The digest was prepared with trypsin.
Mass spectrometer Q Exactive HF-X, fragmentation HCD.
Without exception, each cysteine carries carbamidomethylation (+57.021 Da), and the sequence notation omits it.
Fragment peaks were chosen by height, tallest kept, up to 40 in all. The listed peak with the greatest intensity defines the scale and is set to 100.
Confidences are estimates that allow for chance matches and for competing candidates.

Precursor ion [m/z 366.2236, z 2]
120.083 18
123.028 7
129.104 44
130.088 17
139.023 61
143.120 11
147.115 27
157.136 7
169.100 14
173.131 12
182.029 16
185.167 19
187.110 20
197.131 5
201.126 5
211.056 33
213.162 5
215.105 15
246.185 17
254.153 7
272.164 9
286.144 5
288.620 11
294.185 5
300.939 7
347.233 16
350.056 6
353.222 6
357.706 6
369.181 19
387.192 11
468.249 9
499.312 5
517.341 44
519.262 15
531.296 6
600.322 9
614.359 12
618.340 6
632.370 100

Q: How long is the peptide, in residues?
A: A total of 7 residues.

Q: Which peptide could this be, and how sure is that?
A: VN(+0.98)GLTVK
Certainty: 99%

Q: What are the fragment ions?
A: 129.104 [y1-H2O], 130.088 [y1-NH3], 147.115 [y1], 173.131 [internal-TV-CO], 187.110 [a2], 201.126 [internal-TV], 215.105 [b2], 246.185 [y2], 254.153 [internal-GLT-H2O], 272.164 [internal-GLT], 286.144 [internal-N(+0.98)GL], 347.233 [y3], 357.706 [p-NH3²⁺], 387.192 [internal-N(+0.98)GLT], 468.249 [b5-H2O], 517.341 [y5], 614.359 [y6-H2O], 632.370 [y6]

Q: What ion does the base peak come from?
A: m/z 632.370 is identified as y6, representing the last 6 residues (NGLTVK), charge 1+.

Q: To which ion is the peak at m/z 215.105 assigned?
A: At m/z 215.105 the ion is b2, which denotes the first 2 residues (VN), charge 1+.

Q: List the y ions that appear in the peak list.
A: y1, y2, y3, y5 and y6.